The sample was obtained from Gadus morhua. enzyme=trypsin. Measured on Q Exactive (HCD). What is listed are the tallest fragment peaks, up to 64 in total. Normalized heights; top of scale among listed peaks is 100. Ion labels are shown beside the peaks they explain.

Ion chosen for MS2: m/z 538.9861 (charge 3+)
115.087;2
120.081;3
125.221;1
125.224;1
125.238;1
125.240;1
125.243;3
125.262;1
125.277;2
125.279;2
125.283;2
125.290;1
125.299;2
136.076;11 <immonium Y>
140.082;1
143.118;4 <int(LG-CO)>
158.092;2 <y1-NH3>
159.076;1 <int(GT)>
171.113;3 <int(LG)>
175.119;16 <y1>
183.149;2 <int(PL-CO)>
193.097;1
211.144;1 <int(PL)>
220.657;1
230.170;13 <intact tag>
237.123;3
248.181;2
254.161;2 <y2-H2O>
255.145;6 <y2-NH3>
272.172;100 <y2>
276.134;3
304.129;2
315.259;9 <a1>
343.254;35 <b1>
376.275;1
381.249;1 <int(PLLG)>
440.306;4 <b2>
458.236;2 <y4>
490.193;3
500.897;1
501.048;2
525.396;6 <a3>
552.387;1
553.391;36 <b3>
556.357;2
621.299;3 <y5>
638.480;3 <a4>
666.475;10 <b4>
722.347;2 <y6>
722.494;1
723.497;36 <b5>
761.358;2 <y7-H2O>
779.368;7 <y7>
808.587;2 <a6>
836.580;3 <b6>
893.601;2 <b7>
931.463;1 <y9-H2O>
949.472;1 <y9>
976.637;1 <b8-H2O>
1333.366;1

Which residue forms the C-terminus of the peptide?
R, arginine.

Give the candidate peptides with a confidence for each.
1) [TMT6plex]-IPLLGLGTYADPR: high, 99%